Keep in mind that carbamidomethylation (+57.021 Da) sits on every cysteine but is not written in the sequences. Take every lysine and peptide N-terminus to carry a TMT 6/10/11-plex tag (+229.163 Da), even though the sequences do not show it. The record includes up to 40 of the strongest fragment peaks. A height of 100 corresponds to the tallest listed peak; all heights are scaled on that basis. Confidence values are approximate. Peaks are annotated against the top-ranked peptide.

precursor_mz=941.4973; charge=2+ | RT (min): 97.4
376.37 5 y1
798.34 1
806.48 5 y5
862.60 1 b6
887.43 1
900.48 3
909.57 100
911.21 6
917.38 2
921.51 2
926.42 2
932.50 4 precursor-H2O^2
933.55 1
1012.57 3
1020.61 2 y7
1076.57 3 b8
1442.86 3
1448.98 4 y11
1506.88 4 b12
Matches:
1. GM[Oxidation]PTTEVDLTTDK, very strong, 99%
Chemical formula: C74[13C]8H138N16[15N]2O29S; Intensity explained: 19%; Bond coverage: 4 of 12; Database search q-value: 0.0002; Protein match: phosphopyruvate hydratase (PAPYR_1396, A0SNX4); Location: 18-30; Observed mass: 1880.980 Da; Residues the ladder does not order: G1-M2, P3-E6, V7-D8, L9-D12

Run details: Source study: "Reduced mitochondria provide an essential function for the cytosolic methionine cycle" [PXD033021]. The analysed material came from Paratrimastix pyriformis. Sample conditions: material: cells; tmt channels: differential centrifugation subcellular fractions (LOPIT). Digestion: trypsin. Acquisition: CID on Orbitrap Fusion. Fragment masses are of low resolution, good to about 0.5 m/z.